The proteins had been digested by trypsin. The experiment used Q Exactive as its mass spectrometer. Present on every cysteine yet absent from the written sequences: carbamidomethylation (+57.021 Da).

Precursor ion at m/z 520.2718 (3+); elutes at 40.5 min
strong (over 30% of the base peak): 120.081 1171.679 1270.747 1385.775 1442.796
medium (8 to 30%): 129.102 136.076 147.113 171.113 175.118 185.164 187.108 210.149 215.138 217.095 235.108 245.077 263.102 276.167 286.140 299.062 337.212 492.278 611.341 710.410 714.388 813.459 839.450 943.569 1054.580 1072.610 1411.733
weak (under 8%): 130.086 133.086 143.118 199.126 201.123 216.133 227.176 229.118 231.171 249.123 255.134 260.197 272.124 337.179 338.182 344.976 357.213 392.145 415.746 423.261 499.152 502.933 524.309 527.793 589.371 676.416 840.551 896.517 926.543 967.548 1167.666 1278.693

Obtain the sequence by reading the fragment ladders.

Precursor m/z 520.2718, charge 3+, neutral mass 1557.794 Da.

For the y series, read from the C-terminus and start from water plus a proton (19.018):
y1 147.113: +128.095 = K
y2 260.197: +113.084 = L/I
y3 423.261: +163.064 = Y
y4 524.309: +101.048 = T
y5 611.341: +87.032 = S
y6 710.410: +99.069 = V
y7 839.450: +129.040 = E
y8 967.548: +128.098 = K
y9 1054.580: +87.032 = S
y10 1167.666: +113.086 = L/I
y12 1411.733: +244.067 = a gap that fits D + E (order open)
Step from the final y ion to the whole peptide (MH+): 147.07 = F

Reading the b ions from the N-terminus, with a proton (1.007) as the start:
b2 263.102: +262.095 = a gap that fits D + F, or M + M (order open)
b3 392.145: +129.043 = E

b 263.102 plus y 1411.733 differs from the neutral mass plus two protons by 115.03 = D

matched_peptide = FDEISKEVSTYLK; calculated_mass = 1557.793 Da. The masses do not tell L from I, so that choice is not read from the ladders.

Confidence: 99%
What each peak is: imm. F (120.081); y_1-H2O+ (129.102); y_1-NH3+ (130.086); imm. Y (136.076); y_1+ (147.113); a_2+ (235.108); y_2+ (260.197); b_2+ (263.102); int. KEV (357.213); b_3+ (392.145); y_3+ (423.261); y_4+ (524.309); y_9++ (527.793); y_5+ (611.341); y_6+ (710.410); y_7+ (839.450); y_8+ (967.548); y_9+ (1054.580); y_10+ (1167.666); y_11-H2O+ (1278.693); y_12+ (1411.733)
Looks chimeric with: LGDVVEIVGLRETR, 3+, precursor 519.30. Ions: b_2+ (171.113); y_1+ (175.118); y_2+ (276.167); b_3+ (286.140); y_8+ (943.569); y_9+ (1072.610); y_10+ (1171.679); y_11+ (1270.747); y_12+ (1385.775); y_13+ (1442.796)